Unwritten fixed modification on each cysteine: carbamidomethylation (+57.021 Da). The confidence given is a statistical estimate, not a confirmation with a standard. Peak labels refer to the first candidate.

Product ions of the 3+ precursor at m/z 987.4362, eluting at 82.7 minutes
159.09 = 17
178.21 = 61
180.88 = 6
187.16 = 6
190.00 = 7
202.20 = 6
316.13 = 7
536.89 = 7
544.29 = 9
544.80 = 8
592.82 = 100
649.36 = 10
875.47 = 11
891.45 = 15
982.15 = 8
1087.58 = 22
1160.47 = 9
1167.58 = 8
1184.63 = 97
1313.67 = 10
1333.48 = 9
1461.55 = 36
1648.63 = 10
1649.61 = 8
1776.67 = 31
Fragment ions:
592.82,y10²⁺
1184.63,y10
1461.55,b12
1776.67,b14
1087.58,y9
159.09,immonium W
891.45,y7
649.36,internal PPVIQN
1313.67,y11
1160.47,b9
544.29,y9²⁺
316.13,internal EW
Best candidate: KPEDWDEEMDGEWEPPVIQNPEYK, probability 0.90
PTMs: none
Share of listed intensity explained: 70%
From protein: Calreticulin (CALR, P27797)
Protein positions: 249-272
Organism: Homo sapiens

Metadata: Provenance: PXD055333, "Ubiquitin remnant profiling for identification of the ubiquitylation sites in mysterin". The sample comes from Homo sapiens. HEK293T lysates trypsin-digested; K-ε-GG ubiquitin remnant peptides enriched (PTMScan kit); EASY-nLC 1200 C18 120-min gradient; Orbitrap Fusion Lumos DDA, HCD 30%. Conditions of this sample: strain: HEK293T; material: cells; genotype: mysterin wild type overexpression; extract: K-ε-GG ubiquitin remnant peptide enrichment. Proteolysis was carried out with trypsin. Recorded with HCD fragmentation (instrument: Orbitrap Fusion Lumos).